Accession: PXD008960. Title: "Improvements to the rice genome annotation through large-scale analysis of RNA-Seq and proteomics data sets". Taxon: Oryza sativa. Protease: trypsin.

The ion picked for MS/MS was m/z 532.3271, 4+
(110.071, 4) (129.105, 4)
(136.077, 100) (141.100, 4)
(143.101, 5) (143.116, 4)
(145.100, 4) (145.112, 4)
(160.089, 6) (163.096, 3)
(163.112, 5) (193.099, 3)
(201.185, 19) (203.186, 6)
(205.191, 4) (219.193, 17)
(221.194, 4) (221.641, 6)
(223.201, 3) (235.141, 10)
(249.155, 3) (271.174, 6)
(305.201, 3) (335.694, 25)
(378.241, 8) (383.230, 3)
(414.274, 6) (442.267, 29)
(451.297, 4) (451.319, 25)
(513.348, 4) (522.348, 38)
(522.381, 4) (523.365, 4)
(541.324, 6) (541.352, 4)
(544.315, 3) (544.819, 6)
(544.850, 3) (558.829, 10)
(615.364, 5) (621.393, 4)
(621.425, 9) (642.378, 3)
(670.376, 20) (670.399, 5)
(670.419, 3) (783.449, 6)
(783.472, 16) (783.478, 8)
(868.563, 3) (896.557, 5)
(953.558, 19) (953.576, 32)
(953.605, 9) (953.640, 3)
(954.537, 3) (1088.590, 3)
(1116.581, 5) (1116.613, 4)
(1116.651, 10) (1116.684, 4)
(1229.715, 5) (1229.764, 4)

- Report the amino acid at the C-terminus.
  Lysine, K.

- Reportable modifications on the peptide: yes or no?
  Yes. To report: an iTRAQ 8-plex tag on the N-terminus and an iTRAQ 8-plex tag on K13.

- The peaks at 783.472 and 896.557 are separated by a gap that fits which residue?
  The difference is 113.085, which corresponds to leucine or isoleucine (L/I), residue mass 113.084.

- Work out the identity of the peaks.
  451.319 (y1), 522.348 (y2), 621.425 (y3), 442.267 (b1), 221.641 (b1 2+), 271.174 (b2 2+), 670.376 (b3), 335.694 (b3 2+), 783.472 (b4), 896.557 (b5), 953.576 (b6), 1116.651 (b7), 558.829 (b7 2+), 1229.715 (b8), 615.364 (b8 2+), 383.230 (b4-H2O 2+), 414.274 (a1), 513.348 (a2), 642.378 (a3), 110.071 (imm. H), 136.077 (imm. Y)

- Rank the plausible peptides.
  (+304.21)-HVEILGYLLYVAK(+304.21) (prob. 99%)

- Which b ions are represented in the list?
  b1, b2, b3, b4, b5, b6, b7 and b8.

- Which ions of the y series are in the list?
  y1, y2 and y3.